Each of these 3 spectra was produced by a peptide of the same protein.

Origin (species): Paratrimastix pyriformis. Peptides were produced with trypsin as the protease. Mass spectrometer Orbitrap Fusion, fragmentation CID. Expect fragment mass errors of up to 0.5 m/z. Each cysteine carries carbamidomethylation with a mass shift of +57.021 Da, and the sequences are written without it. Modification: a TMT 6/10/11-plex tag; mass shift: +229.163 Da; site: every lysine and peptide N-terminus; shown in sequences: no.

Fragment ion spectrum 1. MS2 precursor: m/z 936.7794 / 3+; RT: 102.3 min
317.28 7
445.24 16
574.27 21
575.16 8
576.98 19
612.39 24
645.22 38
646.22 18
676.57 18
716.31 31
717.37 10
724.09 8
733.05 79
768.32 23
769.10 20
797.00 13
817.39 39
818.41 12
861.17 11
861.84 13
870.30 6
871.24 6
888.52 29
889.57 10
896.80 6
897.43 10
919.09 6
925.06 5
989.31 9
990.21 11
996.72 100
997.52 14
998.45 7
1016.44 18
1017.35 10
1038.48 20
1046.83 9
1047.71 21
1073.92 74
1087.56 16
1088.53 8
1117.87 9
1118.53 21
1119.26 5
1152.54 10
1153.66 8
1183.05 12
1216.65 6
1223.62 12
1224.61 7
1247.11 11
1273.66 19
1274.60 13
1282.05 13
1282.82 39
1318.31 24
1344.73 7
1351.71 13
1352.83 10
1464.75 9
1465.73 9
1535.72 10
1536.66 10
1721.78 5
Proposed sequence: SDEGDQQYAQLAGEAQATAAEQAAR (confidence 0.99)
Annotated peaks:
996.72 b17(2+)
733.05 b5 or b11(2+)
1073.92 b19-H2O(2+)
817.39 y8
645.22 y6
716.31 y7
888.52 y9
612.39 b9(2+)
768.32 b12(2+)
574.27 y5
576.98 b8(2+)
1273.66 y13
1016.44 y10
646.22 y6+i
1087.56 y11
445.24 y4
861.84 b14(2+)
1274.60 y13+i
797.00 b13(2+)
1282.05 b23(2+)
1351.71 b10
818.41 y8+i
1223.62 b9
1017.35 y10+i
1152.54 b8
717.37 y7+i
1535.72 b12
1352.83 b10+i
1536.66 b12+i
889.57 y9+i
989.31 b7
1117.87 b20(2+)
1465.73 b11+i
1464.75 b11
1046.83 b18(2+)
1153.66 b8+i
1088.53 y11+i
575.16 y5+i
1344.73 y14
1224.61 b9+i
896.80 b15(2+)
870.30 y9-H2O
1216.65 y12
1721.78 b14

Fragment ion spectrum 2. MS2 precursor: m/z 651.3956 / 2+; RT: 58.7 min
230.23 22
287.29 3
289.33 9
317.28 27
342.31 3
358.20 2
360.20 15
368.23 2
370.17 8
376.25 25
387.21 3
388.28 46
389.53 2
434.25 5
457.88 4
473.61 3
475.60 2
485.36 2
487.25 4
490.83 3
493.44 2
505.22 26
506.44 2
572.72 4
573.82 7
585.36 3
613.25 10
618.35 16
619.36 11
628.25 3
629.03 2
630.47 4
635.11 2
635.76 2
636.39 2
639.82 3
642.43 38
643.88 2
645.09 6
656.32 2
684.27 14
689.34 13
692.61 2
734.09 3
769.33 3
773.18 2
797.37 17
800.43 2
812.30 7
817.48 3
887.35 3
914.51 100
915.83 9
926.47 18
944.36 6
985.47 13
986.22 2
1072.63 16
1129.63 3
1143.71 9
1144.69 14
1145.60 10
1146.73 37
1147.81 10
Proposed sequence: SAPQAIEK (confidence 0.99)
Annotated peaks:
914.51 y6
388.28 b2
642.43 p-H2O(2+)
317.28 b1
505.22 y2
376.25 y1
926.47 b7
797.37 b6
618.35 y3
360.20 a2
684.27 b5
689.34 y4
985.47 y7
613.25 b4
370.17 b2-H2O
457.88 y6(2+)
487.25 y2-H2O
817.48 y5
585.36 a4
493.44 y7(2+)
358.20 y1-H2O
800.43 y5-NH3

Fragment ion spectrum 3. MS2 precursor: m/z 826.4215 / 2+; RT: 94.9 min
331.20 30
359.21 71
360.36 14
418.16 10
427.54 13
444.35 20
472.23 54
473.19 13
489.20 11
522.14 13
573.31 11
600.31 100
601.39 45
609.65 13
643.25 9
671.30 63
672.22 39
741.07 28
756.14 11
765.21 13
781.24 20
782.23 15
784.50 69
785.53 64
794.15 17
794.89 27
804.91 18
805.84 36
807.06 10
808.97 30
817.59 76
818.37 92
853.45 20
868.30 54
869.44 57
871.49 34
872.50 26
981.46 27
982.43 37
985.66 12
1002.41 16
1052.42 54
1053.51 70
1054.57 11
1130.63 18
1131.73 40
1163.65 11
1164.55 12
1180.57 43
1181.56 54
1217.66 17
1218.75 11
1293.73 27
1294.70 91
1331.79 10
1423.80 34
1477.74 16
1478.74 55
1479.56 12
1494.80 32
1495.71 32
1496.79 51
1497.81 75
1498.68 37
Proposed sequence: ELQALSMQSMER (confidence 0.99)
Annotated peaks:
600.31 b3
818.37 p-NH3(2+)
817.59 p-H2O(2+)
359.21 b1
784.50 b5
671.30 b4
472.23 b2
1052.42 y9
868.30 y7
601.39 b3+i
1180.57 y10
871.49 b6
331.20 a1
981.46 y8
1293.73 y11
444.35 a2
853.45 b6-H2O
781.24 y6
1130.63 b8
1217.66 b9
1002.41 b7
1477.74 b11
360.36 b1+i
522.14 y4
473.19 b2+i
1218.75 b9+i
418.16 y3-NH3

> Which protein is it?
Coiled-coil domain-containing protein 22 homolog (PAPYR_5025, A0ABQ8UIC3).

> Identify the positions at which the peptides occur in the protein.
SDEGDQQYAQLAGEAQATAAEQAAR (256-280), ELQALSMQSMER (360-371), SAPQAIEK (551-558).

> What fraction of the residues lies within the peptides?
Covered residues: 45/583 (8%).